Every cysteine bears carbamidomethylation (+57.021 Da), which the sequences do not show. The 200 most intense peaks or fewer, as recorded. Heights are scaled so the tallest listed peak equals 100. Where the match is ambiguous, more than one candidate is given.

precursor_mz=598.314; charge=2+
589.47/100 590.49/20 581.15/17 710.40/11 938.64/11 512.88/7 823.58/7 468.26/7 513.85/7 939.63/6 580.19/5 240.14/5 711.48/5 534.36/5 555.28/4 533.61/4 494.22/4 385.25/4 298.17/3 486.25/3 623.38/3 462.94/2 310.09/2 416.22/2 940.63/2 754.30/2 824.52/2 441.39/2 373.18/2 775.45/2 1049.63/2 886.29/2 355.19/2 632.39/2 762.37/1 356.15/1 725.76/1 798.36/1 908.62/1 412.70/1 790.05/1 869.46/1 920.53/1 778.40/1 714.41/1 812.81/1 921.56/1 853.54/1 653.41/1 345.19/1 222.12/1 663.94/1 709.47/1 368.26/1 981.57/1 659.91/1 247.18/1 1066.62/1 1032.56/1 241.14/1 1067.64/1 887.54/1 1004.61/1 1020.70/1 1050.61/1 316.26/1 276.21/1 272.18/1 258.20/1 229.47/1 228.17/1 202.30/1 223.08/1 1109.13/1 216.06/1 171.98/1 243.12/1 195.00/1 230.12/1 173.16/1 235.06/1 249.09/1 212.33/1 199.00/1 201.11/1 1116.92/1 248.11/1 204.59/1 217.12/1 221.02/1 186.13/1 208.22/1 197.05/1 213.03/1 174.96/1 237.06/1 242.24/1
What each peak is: precursor-H2O^2 = 589.47; y6 = 710.40; y8 = 938.64; y7 = 823.58; b4-H2O = 468.26; y8 iso1 = 939.63; b2-H2O = 240.14; y6 iso1 = 711.48; b5-H2O = 555.28; y4 = 494.22; b4 = 486.25; y5 = 623.38; y2 = 310.09; y7 iso1 = 824.52
Candidate peptides: {"EKDISEALYK": "99%"}
Modified residues: none
Elemental formula: C53H86N12O19
Share of listed intensity explained: 55%
Bond coverage: 6 of 9
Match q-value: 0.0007
Neutral mass: 1194.613 Da
Order taken from the database: E1-K2, A7-L8, Y9-K10

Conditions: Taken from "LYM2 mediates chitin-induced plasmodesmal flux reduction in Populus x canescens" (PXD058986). Organism(s): Populus tremula x Populus alba. Recorded for this sample: strain: INRA 717-1B4; material: leaf; extract: chitin bead affinity pull-down, SDS-PAGE gel slice in-gel tryptic digest. The digestion used trypsin. Measured on LTQ Orbitrap Velos. The fragment scans are low resolution (about ±0.5 m/z).